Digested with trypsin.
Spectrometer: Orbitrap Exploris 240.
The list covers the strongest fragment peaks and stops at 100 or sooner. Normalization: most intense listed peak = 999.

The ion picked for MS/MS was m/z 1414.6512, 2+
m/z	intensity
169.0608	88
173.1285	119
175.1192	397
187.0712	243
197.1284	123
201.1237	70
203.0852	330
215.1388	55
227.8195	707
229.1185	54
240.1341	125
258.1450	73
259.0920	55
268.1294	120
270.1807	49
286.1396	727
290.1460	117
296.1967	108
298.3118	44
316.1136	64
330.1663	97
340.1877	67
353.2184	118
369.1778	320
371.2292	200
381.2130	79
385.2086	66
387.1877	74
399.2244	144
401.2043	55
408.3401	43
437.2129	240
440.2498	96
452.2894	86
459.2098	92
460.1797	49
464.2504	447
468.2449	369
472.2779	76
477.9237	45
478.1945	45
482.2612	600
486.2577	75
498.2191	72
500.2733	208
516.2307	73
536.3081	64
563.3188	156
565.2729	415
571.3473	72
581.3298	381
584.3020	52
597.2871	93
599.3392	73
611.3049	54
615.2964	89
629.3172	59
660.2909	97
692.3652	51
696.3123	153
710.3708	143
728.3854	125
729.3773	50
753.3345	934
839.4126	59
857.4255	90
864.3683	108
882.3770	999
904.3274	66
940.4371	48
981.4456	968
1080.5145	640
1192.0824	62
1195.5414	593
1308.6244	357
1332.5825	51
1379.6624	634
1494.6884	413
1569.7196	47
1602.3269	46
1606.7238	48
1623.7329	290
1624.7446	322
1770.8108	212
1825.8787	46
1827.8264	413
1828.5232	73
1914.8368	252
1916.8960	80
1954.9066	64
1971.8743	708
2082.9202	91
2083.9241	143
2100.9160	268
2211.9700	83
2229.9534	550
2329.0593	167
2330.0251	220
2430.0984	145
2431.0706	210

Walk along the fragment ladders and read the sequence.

From precursor m/z 1414.6512 and charge 2+, the neutral mass comes to 2827.288 Da.

The y ladder begins at 19.018 (water plus a proton) and is read from the C-terminus:
y1 175.1192: +156.1014 = R
y2 290.1460: +115.0268 = D
y3 437.2129: +147.0669 = F
y4 565.2729: +128.0600 = Q
y5 696.3123: +131.0394 = M
y6 753.3345: +57.0222 = G
y7 882.3770: +129.0425 = E
y8 981.4456: +99.0686 = V
y9 1080.5145: +99.0689 = V
y10 1195.5414: +115.0269 = D
y11 1308.6244: +113.0830 = L/I
y12 1379.6624: +71.0380 = A
y13 1494.6884: +115.0260 = D
y14 1623.7329: +129.0445 = E
y15 1770.8108: +147.0779 = F
y16 1827.8264: +57.0156 = G
y18 1971.8743: +144.0479 = maybe G + S; order not shown
y19 2100.9160: +129.0417 = E
y20 2229.9534: +129.0374 = E
Remainder from the last y ion to MH+: 598.34 = a stretch that the mass alone does not identify

For the b series, read from the N-terminus and start from a proton (1.007):
b(n) 187.0712: +186.0639 = maybe W, or A + D, or E + G; order not shown
b(n) 286.1396: +99.0684 = V
b(n) 399.2244: +113.0848 = L/I
b(n) 500.2733: +101.0489 = T
b(n) 599.3392: +99.0659 = V
b(n) 728.3854: +129.0462 = E
b(n) 857.4255: +129.0401 = E

These singly charged ions give only part of the sequence: [186.0639]VLTVEE[144.0479]GFEDALDVVEGMQFDR. L stands for leucine or isoleucine, which have the same mass.

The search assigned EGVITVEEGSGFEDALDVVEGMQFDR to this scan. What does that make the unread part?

- EG: calculated 186.064, observed 186.0639
- GS: calculated 144.053, observed 144.0479
Calculated mass 2827.286 Da; observed 2827.288 Da.

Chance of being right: 99%
Assignments: y7+ at 882.3770, y8+ at 981.4456, y6+ at 753.3345, b3+ at 286.1396, y18+ at 1971.8743, y9+ at 1080.5145, y12+ at 1379.6624, b5-H2O+ at 482.2612, y10+ at 1195.5414, y20+ at 2229.9534, y4+ at 565.2729, y13+ at 1494.6884, y16+ at 1827.8264, y1+ at 175.1192, b6-H2O+ at 581.3298, y11+ at 1308.6244, y14+ isotope at 1624.7446, y14+ at 1623.7329, y19+ at 2100.9160, b2+ at 187.0712, y3+ at 437.2129, y15+ at 1770.8108, b5+ at 500.2733, a4+ at 371.2292, y5+ at 696.3123, b4+ at 399.2244, y19-H2O+ isotope at 2083.9241, b7-H2O+ at 710.3708, b7+ at 728.3854, internal-IT-H2O at 197.1284, b3-H2O+ at 268.1294, internal-TV-CO at 173.1285, y2+ at 290.1460, y7-H2O+ at 864.3683, internal-TVE at 330.1663, internal-TVEE at 459.2098, y19-H2O+ at 2082.9202, b8+ at 857.4255, b2-H2O+ at 169.0608, b4-H2O+ at 381.2130, a5+ at 472.2779, b6+ at 599.3392, a3+ at 258.1450, a6+ at 571.3473, internal-TV at 201.1237, internal-VVEG at 385.2086, internal-EEG at 316.1136, b8-H2O+ at 839.4126, internal-EE at 259.0920, internal-IT at 215.1388, internal-VE at 229.1185, internal-GVI at 270.1807